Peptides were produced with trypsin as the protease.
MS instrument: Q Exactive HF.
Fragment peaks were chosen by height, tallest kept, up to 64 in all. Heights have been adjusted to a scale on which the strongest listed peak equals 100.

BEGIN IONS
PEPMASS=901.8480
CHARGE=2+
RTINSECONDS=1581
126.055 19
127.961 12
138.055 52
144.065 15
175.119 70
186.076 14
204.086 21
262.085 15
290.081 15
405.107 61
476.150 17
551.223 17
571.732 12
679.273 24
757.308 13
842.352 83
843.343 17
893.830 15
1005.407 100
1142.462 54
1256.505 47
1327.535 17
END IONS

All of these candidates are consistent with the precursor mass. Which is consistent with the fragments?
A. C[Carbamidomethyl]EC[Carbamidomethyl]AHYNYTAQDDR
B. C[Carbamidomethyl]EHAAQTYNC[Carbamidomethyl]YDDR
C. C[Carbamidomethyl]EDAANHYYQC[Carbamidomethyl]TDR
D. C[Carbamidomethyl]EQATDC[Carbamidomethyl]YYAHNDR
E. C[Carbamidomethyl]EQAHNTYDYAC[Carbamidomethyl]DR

It's C: C[Carbamidomethyl]EDAANHYYQC[Carbamidomethyl]TDR. Looking at matched b and y ions, we get 3 for A, 3 for B, 13 for C, 3 for D and 3 for E.

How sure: 99%
Annotation: y1 at 175.119, y4 at 551.223, y5 at 679.273, y6 at 842.352, y7 at 1005.407, y8 at 1142.462, y8²⁺ at 571.732, y9 at 1256.505, y10 at 1327.535, y12²⁺ at 757.308, b2 at 290.081, b3 at 405.107, b4 at 476.150, a2 at 262.085